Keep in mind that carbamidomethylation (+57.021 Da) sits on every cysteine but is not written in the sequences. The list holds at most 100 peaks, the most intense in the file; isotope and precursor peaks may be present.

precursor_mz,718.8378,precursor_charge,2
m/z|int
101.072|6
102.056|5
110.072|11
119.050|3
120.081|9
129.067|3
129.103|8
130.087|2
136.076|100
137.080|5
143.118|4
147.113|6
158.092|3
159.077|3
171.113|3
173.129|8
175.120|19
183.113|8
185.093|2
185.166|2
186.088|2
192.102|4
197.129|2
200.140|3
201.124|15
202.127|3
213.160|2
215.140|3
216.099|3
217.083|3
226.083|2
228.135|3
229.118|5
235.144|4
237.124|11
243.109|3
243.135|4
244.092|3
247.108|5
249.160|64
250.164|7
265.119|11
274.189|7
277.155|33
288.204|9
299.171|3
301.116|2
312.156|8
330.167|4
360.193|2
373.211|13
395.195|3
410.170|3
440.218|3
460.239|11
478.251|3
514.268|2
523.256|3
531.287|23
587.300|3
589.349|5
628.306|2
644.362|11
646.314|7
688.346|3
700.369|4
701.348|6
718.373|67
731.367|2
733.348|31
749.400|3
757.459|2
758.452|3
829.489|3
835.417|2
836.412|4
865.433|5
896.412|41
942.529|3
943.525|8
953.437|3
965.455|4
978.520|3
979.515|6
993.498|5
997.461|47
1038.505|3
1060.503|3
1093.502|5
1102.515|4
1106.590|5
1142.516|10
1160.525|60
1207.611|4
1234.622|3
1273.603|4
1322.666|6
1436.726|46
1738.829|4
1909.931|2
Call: YLYTYSDNELR
Reliability: 99%
Formula: C65H93N15O22 | Calculated monoisotopic mass: 1435.6620 Da | Precursor error: -0.6 ppm | Explained intensity: 55% | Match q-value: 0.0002
Ions assigned:
136.076 → Imm-Y
249.160 → a2
1160.525 → y9
997.461 → y8
896.412 → y7
277.155 → b2
733.348 → y6
531.287 → y4
175.120 → y1
265.119 → YT internal
237.124 → YT-CO internal
1142.516 → y9-H2O
288.204 → y2
646.314 → y5
250.164 → a2 13C
102.056 → Imm-E
137.080 → Imm-Y 13C
247.108 → YT-H2O internal
1273.603 → y10
243.135 → EL internal
158.092 → y1-NH3
244.092 → NE internal
523.256 → b4-H2O
440.218 → b3
215.140 → EL-CO internal
216.099 → NE-CO internal
226.083 → NE-H2O internal
514.268 → y4-NH3
628.306 → y5-H2O

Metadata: The sample was taken from Streptomyces rimosus subsp. rimosus. Sample details: material: cells. Cleavage enzyme: trypsin. Instrument of acquisition: Q Exactive HF. Multiply charged fragments may be listed at their singly charged m/z, since the data were charge-deconvoluted.